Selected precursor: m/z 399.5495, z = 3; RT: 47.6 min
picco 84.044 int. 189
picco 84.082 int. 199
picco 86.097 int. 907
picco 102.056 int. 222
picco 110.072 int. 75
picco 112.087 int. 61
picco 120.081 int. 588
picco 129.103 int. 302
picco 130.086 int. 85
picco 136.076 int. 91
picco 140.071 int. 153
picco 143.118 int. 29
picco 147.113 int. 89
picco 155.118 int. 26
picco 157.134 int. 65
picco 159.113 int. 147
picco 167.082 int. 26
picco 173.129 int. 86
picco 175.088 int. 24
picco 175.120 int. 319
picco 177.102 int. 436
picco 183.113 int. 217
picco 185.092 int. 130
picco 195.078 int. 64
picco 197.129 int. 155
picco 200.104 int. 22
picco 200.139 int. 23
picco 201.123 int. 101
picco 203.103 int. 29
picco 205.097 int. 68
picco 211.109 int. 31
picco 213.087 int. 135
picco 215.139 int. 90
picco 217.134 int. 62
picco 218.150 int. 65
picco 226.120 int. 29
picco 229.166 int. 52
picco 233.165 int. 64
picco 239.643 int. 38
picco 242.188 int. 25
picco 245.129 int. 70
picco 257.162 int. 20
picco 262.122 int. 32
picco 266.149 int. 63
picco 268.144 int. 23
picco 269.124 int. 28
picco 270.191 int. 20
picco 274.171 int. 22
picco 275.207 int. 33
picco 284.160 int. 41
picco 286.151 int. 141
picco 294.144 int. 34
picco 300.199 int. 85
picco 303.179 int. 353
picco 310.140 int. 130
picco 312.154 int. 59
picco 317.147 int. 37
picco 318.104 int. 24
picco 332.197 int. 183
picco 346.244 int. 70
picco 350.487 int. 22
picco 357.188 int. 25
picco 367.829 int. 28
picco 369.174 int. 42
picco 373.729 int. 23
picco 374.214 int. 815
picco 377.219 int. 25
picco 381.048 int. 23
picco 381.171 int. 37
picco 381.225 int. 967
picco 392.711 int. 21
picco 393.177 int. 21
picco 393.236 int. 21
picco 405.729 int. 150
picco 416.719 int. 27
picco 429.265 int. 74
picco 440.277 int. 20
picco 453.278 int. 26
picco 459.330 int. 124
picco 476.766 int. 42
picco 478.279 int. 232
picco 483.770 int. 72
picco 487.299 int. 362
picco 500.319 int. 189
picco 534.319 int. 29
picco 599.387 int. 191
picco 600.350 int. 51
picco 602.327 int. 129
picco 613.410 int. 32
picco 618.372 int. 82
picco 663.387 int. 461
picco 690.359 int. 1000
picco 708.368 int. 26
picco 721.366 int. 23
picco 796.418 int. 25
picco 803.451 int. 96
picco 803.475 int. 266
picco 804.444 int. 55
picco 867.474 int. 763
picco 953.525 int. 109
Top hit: ETVGFGM[+15.9949]LKAK (99%)
PTMs: oxidation on M7
Chemical formula: C53H89N13O16S
Precursor error: -0.4 ppm
Backbone bonds with an ion: 8 of 10
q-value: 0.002
From protein: Ragulator complex protein LAMTOR2 (LAMTOR2, Q9Y2Q5)
Residues: 97-107
Protein's organism: Homo sapiens
Order not fixed by the main ion series: E1-T2, G6-M7
Interpreted peaks:
147.113 → y1 +K
218.150 → y2 +A
346.244 → y3 +K
459.330 → y4 +L
663.387 → y6 +GM[+15.9949]
332.197 → y6²⁺
405.729 → y7²⁺ +F
867.474 → y8 +G
483.770 → y9²⁺ +V
129.103 → y1-H2O
130.086 → y1-NH3
200.139 → y2-H2O
201.123 → y2-NH3
599.387 → y6-CH4SO
300.199 → y6-CH4SO²⁺
373.729 → y7-CH4SO²⁺
803.475 → y8-CH4SO
213.087 → b2-H2O
312.154 → b3-H2O
369.174 → b4-H2O
102.056 → a1
203.103 → a2
84.044 → imm E-H2O
84.082 → imm K-NH3
86.097 → imm L/I
120.081 → imm F

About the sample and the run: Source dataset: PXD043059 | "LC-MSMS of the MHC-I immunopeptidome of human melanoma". Origin (species): Homo sapiens. Recorded for this sample: extract: MHC class I immunoprecipitated peptides. Which protease was used? None; the peptides were measured undigested. Recorded on orbitrap.